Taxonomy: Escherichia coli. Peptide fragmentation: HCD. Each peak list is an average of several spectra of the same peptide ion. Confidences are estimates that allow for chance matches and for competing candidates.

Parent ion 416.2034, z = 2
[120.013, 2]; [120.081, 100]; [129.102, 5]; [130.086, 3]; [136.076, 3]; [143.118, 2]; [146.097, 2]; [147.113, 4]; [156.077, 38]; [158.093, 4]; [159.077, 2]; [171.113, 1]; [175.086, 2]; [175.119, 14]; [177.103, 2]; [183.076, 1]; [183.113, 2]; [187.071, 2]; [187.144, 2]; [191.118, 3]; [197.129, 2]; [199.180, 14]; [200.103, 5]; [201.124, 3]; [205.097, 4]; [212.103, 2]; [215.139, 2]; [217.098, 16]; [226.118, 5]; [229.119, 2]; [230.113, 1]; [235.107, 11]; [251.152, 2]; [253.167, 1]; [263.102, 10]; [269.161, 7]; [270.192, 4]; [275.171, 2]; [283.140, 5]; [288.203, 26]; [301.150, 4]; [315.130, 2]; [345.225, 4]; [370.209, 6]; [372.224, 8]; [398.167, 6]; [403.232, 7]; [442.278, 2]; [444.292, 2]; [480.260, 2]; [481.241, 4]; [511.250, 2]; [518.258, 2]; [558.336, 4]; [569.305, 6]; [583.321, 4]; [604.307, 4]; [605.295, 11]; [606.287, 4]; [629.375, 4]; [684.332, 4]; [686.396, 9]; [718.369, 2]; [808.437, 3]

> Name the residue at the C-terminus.
Histidine, written H.

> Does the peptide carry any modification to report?
No reportable modification.

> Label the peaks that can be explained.
* 156.077 = y1+
* 269.161 = y2+
* 370.209 = y3+
* 569.305 = y5+
* 684.332 = y6+
* 263.102 = b2+
* 251.152 = y2-H2O+
* 480.260 = y4-H2O+
* 481.241 = y4-NH3+
* 235.107 = a2+
* 159.077 = internal DA-CO
* 187.071 = internal DA
* 187.144 = internal TL-CO
* 197.129 = internal TL-H2O
* 200.103 = internal AQ
* 212.103 = internal QT-H2O
* 215.139 = internal TL
* 230.113 = internal QT
* 283.140 = internal AQT-H2O
* 301.150 = internal AQT
* 315.130 = internal DAQ
* 120.081 = imm F

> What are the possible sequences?
FDAQTLH [0.99]

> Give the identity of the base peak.
Peak at m/z 120.081, assigned imm F: the immonium ion of phenylalanine.

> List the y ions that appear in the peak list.
y1, y2, y3, y5 and y6.